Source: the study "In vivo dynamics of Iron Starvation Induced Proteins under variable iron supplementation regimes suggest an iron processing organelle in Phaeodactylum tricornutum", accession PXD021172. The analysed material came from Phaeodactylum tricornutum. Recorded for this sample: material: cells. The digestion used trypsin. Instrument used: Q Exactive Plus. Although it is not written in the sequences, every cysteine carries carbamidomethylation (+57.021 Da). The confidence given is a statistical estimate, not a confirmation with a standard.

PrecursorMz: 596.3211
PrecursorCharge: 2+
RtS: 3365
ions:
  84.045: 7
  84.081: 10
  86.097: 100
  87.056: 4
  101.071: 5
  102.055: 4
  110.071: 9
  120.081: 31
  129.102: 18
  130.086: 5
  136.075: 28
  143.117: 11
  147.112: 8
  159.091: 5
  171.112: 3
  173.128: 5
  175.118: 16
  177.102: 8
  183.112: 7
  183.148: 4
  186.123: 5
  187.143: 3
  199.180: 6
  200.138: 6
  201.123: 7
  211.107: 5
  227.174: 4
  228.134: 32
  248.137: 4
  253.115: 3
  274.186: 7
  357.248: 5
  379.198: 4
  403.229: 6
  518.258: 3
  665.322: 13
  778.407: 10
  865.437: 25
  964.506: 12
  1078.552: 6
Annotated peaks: 175.12: y1 +R; 274.19: y2 +V; 403.23: y3 +E; 518.26: y4 +D; 665.32: y5 +F; 778.41: y6 +I; 865.44: y7 +S; 964.51: y8 +V; 1078.55: y9 +N; 228.13: b2 +IN; 211.11: b2-17; 200.14: a2; 173.13: internal-SI-28; 183.11: internal-SI-18; 201.12: internal-SI; 84.05: imm. E-18; 86.10: imm. L/I; 87.06: imm. N; 102.06: imm. E; 120.08: imm. F
Top candidate: INVSIFDEVR
Confidence: 0.99
Molecular formula: C53H86N14O17
Precursor mass error: -1.6 ppm
Bond coverage: 9 of 9
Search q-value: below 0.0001
Organism: Phaeodactylum tricornutum
Neutral mass: 1190.628 Da